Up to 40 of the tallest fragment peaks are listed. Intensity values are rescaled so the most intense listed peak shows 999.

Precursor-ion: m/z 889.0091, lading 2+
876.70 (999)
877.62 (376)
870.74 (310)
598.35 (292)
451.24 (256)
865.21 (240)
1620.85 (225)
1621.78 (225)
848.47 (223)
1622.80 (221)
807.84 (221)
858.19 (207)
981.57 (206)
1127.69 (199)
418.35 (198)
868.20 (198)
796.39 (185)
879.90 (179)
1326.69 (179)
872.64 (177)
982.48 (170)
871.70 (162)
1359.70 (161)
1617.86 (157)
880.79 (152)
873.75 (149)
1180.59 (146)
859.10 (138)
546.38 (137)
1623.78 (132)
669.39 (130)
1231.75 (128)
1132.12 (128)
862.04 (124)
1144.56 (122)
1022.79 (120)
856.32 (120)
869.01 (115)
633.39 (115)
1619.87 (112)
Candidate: [TMTpro]-IQSYSPQAFK[TMTpro] (almost certain)
Mods: a TMTpro tag on the N-terminus and a TMTpro tag on K10 | Theoretical neutral mass: 1776.0067 Da | Precursor error: -1.7 ppm | Share of listed intensity explained: 28% | Protein: Serine/threonine-protein kinase LATS1 (LATS1, O95835) | Location: 631-640 | Species: Homo sapiens | Measured neutral mass: 1776.004 Da | Order not fixed by the main ion series: S5-Q7
Identified fragments:
y1+	451.24
y2+	598.35
y3+	669.39
y6+	981.57
y7+	1144.56
y8+	1231.75
y9+	1359.70
b1+	418.35
b2+	546.38
b3+	633.39
b4+	796.39
b9+	1326.69
parent-H2O++	879.90

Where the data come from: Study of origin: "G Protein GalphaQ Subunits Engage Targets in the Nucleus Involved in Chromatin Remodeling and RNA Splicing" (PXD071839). Sampled organism(s): Homo sapiens. Sample conditions: strain: HEK293A; material: cells; extract: streptavidin pulldown of biotinylated proteins; multiplexed conditions: Galphaq(Q209L)-TurboID, Galphaq(wild type)-TurboID, TurboID-CaaX control. Proteolytic enzyme: trypsin. Instrument: Orbitrap Fusion, CID. MS2 resolution: low (0.5 m/z tolerance).